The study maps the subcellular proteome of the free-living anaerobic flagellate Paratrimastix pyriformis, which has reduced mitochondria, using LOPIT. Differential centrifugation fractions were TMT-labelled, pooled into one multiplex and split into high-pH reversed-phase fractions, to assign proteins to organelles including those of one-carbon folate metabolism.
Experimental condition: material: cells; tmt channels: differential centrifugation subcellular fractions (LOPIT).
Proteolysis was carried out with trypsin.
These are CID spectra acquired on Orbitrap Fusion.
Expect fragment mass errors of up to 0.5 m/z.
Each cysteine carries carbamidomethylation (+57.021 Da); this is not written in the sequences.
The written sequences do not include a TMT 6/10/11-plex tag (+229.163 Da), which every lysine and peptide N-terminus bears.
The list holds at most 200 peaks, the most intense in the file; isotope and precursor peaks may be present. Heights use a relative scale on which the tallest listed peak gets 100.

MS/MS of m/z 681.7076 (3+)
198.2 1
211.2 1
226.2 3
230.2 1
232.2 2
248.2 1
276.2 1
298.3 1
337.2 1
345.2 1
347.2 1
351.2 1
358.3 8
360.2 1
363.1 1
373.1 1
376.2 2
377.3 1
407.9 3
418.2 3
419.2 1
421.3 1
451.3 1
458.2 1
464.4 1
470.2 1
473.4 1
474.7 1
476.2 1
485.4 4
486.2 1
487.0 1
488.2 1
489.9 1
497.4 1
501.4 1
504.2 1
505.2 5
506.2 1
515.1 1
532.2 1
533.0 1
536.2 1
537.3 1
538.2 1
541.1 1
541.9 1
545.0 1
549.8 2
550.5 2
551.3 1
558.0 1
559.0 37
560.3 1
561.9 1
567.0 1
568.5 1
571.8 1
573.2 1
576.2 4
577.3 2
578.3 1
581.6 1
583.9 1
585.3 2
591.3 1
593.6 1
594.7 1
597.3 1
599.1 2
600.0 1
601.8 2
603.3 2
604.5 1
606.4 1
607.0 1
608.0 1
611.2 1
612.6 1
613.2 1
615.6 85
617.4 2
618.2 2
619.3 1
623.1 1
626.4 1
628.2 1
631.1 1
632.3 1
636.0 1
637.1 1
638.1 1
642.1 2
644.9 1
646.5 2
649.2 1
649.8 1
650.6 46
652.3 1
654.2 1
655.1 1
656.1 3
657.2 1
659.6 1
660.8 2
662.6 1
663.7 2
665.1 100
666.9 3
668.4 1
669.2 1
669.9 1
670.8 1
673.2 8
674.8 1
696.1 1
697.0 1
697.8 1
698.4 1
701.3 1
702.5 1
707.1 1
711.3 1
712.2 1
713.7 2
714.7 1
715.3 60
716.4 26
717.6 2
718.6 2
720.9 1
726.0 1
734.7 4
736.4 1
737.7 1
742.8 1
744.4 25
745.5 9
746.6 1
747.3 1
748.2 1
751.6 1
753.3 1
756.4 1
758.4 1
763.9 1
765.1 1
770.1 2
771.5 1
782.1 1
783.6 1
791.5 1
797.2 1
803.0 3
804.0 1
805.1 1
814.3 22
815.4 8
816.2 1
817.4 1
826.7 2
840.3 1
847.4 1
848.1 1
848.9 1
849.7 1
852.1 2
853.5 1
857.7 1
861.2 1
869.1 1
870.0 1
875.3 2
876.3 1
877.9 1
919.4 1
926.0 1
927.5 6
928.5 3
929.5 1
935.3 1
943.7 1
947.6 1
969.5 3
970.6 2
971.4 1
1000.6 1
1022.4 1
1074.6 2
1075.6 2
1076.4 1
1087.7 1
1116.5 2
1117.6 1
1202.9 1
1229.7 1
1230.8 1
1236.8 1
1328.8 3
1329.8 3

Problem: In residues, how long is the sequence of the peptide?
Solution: It contains 18 residues.

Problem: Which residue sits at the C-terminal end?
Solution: The residue is arginine (R).

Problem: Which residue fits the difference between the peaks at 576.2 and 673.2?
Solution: gap=97.0; residue=proline (P); residue mass=97.1

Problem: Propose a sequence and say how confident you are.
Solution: GTSTPAPQFIVPISADGR (confidence 0.99)

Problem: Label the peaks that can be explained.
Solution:
358.3 y7 2+
407.9 y8 2+
418.2 y4
419.2 y4 M+1
505.2 y5
506.2 y5 M+1
549.8 b9-H2O 2+
559.0 b9 2+
576.2 b4
577.3 b4 M+1
601.8 y11 2+
615.6 b10 2+
650.6 y12 2+
665.1 b11 2+
673.2 b5
715.3 y7
716.4 y7 M+1
744.4 b6
745.5 b6 M+1
814.3 y8
815.4 y8 M+1
927.5 y9
928.5 y9 M+1
969.5 b8
970.6 b8 M+1
1074.6 y10
1075.6 y10 M+1
1328.8 b11